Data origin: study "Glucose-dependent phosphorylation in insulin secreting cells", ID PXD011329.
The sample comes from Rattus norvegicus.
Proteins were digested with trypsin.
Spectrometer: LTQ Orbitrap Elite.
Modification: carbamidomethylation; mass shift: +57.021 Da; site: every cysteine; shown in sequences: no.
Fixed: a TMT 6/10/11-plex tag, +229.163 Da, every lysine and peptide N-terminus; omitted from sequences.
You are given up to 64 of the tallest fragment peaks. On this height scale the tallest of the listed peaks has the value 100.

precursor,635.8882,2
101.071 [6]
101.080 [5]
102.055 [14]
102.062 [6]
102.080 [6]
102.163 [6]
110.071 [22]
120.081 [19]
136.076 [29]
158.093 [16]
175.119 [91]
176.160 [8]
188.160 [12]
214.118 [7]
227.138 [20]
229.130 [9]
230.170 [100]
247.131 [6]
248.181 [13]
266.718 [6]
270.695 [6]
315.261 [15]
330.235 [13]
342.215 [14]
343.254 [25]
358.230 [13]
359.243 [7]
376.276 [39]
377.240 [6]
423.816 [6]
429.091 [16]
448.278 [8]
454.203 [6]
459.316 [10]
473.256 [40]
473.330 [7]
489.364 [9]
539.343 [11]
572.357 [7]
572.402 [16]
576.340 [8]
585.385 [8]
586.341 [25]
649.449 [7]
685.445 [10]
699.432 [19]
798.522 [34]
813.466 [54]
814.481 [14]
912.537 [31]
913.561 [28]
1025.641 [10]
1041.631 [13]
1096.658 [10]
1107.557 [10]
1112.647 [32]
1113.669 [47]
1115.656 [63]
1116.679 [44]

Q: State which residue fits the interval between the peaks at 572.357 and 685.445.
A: The gap is 113.088, which matches leucine or isoleucine (L/I), residue mass 113.084.

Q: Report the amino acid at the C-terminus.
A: Arginine, symbol R.

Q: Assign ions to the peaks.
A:
101.071 → imm Q
158.093 → y1-NH3
175.119 → y1
229.130 → y2-NH3
230.170 → whole tag
330.235 → a1
342.215 → y3-NH3
358.230 → b1
359.243 → y3
448.278 → y8-H2O 2+
473.256 → b2
572.357 → y5
586.341 → b3
685.445 → y6
699.432 → b4
798.522 → y7
813.466 → b5
912.537 → b6
913.561 → y8
1096.658 → b8

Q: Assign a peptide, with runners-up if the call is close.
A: QDLLNVLAR
Reliability: firm, 99%